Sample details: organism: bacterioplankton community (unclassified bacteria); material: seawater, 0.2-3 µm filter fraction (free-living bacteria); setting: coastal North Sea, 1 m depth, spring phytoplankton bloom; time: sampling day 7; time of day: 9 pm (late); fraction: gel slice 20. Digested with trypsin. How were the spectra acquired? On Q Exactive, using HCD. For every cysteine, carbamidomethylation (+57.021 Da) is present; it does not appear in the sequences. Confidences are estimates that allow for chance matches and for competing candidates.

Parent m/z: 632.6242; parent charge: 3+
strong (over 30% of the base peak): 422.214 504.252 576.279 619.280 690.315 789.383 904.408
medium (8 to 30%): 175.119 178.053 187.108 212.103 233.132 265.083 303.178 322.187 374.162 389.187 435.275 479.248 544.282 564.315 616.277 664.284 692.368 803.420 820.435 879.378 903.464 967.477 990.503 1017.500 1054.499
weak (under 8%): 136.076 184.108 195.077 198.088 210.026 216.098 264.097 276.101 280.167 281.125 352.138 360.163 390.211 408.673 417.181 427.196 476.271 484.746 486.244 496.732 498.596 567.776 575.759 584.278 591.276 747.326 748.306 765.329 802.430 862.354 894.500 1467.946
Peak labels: y1 175.119 | y3 303.178 | y4 390.211 | y5 504.252 | y6 619.280 | y7 690.315 | y8 789.383 | y9 904.408 | y10 1017.500 | b3 389.187 | b5 664.284 | b6 765.329 | b7 879.378 | y5-H2O 486.244 | b6-H2O 747.326 | b6-NH3 748.306 | b7-NH3 862.354 | a2 233.132 | internal TN-H2O 198.088 | internal TN 216.098 | internal QM(ox) 276.101
Top hit: M(ox)IQM(ox)QTNLDVADNSGAR
Estimated confidence: almost certain, 99%
Theoretical neutral mass: 1894.8513 Da
Intensity explained: 47%
Cleavages seen: 12 of 16
Neutral mass: 1894.851 Da
Order not shown by the fragments: M1-Q3, M4-Q5, G15-A16